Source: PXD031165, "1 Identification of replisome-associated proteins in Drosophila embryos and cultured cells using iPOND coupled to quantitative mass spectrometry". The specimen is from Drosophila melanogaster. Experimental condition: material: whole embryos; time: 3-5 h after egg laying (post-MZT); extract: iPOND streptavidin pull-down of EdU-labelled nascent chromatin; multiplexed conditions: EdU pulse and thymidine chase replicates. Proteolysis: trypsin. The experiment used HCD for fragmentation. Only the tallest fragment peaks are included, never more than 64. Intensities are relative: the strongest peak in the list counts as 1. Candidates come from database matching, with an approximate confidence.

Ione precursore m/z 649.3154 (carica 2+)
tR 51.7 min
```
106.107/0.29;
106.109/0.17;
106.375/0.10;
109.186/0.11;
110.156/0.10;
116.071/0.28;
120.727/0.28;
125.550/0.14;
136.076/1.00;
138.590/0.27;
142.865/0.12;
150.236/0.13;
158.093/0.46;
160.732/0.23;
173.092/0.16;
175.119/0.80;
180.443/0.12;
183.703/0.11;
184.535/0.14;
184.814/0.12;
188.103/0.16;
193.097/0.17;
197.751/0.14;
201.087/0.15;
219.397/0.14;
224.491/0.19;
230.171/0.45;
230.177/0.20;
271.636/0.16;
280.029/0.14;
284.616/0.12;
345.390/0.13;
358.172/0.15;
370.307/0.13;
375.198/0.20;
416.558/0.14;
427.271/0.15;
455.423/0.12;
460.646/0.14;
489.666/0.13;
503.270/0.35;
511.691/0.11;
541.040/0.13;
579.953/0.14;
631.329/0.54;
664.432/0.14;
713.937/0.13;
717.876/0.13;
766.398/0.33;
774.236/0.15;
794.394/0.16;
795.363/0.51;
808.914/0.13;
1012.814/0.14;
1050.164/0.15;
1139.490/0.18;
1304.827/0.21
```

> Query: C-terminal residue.
Arginine (R)

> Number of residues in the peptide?
Number of residues: 10.

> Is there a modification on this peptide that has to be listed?
Yes. Modification entry: a TMT 6/10/11-plex tag on the N-terminus.

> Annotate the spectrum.
175.119 is y1, 375.198 is y3, 795.363 is y7, 503.270 is b3, 631.329 is b5, 794.394 is b6, 158.093 is y1-17, 358.172 is y3-17, 766.398 is a6, 136.076 is Imm-Y, 230.171 is whole tag

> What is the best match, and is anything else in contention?
[TMT6plex]-GTDAGYEAER (very strong, 98%)

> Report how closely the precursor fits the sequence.
m/z (calc) = 649.3147; error = +1.0 ppm.

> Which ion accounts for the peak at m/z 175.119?
m/z: 175.119 | Ion: y1 | Description: the last residue (R), charge 1+

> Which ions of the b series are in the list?
b3, b5 and b6.